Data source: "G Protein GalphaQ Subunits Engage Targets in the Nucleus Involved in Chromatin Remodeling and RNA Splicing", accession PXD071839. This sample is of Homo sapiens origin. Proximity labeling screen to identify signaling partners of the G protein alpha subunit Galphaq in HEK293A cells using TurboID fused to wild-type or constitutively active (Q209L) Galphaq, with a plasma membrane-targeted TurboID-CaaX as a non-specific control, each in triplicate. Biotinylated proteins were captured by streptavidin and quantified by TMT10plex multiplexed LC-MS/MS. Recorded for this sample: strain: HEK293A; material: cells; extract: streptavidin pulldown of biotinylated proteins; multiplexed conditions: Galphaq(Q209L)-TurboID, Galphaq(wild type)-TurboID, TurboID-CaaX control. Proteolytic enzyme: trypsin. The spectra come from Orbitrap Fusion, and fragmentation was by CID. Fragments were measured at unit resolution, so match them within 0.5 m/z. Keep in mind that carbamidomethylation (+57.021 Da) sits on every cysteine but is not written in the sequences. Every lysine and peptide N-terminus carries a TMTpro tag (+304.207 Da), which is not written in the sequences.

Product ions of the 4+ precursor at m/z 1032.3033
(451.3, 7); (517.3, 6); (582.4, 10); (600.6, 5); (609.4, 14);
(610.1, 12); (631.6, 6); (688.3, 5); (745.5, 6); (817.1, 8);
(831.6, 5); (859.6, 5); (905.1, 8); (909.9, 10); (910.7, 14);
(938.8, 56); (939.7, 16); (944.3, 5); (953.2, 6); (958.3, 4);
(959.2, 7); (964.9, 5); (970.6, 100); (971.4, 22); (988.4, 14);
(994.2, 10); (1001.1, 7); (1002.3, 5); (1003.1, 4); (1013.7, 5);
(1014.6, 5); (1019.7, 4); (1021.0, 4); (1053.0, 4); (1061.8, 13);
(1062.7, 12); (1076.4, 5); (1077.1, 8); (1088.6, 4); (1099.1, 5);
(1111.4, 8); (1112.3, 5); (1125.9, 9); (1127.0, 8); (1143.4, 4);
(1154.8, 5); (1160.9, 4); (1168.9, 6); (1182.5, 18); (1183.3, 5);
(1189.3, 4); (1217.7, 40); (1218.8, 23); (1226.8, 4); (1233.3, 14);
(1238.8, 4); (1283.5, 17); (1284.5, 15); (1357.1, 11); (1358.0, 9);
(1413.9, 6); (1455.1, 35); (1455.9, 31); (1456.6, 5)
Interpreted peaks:
  970.6 y24 3+
  938.8 y15 2+
  1217.7 b8
  1455.1 y24 2+
  1218.8 b8 iso1
  1283.5 y21 2+
  988.4 y16 2+
  609.4 b8 2+
  1233.3 y20 2+
  1061.8 y17 2+
  1357.1 y22 2+
  582.4 y2
  909.9 y14 2+
  1125.9 b17 2+
  1111.4 y18 2+
  451.3 y1
  1413.9 b10
  631.6 y9 2+
  1168.9 y19 2+
  745.5 b4
  1154.8 b18 2+
  859.6 b5
  1088.6 b7
Shortlist: {"VLDINDNEPVFTQ(deam)DVFVGSVEELSAAHTLVMK": "toss-up", "VLDINDNEPVFTQDVFVGSVEELSAAHTLVMK with an M+1 precursor": "long shot"}
Protein match: Desmoglein-2 (DSG2, Q14126)
Position in protein: 149-180
Taxon: Homo sapiens